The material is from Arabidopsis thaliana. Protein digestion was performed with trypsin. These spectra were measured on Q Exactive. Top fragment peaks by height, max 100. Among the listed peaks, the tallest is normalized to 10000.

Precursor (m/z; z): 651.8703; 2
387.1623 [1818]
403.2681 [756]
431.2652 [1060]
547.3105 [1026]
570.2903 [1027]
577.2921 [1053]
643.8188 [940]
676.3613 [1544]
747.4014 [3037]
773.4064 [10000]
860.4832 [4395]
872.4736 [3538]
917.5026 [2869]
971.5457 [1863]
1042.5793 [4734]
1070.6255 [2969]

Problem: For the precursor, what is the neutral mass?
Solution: Multiplying (m/z − 1.00728) by 2 gives a neutral mass of 1301.726 Da.

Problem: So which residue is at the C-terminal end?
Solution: K, that is, lysine.

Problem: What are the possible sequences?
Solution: {"FLAVVPETLEGK": 0.99}

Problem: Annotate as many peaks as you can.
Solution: y7 (773.4064); y10 (1042.5793); y8 (872.4736); y9 (971.5457); y6 (676.3613); b4 (431.2652); y5 (547.3105)

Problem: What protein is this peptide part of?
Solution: Uncharacterized protein (DL4070W, F4JKZ9), residues 168 to 179 (not unique: other genes encoding it, 3).

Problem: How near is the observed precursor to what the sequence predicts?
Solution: The calculated value is m/z 651.8688, and the resulting error is +2.3 ppm.

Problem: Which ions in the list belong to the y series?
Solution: y5, y6, y7, y8, y9 and y10.

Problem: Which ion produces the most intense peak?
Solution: Assignment for m/z 773.4064: y7, i.e. the last 7 residues (PETLEGK), charge 1+.